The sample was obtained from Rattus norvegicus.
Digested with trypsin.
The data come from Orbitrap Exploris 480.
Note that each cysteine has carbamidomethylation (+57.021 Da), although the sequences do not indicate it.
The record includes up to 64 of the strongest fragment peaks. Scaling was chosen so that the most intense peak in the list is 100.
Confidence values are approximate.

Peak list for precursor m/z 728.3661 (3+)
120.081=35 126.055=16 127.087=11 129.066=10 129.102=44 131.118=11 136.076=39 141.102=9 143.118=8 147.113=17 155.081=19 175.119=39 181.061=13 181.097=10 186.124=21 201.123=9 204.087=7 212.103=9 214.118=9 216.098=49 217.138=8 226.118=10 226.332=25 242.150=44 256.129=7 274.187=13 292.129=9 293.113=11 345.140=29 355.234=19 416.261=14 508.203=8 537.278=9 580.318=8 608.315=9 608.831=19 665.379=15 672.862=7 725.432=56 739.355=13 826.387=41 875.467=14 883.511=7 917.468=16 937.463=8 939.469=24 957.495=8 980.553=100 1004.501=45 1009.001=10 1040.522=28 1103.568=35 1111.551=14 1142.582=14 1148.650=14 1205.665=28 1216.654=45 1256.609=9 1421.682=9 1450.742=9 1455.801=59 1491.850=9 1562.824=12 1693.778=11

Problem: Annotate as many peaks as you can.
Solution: y1 175.119; y2 274.187; y6 725.432; y9 980.553; y11 1148.650; y12 1205.665; y15 1562.824; b2 216.098; b3 345.140; b4 508.203; GPA internal 226.118; PGT internal 256.129; imm. Y 136.076

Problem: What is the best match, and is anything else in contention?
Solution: SQEYLLDEGPAPGTPPKEVR
Confidence in the match: probable
Alternatives: none in contention

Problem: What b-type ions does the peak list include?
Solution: b2, b3 and b4.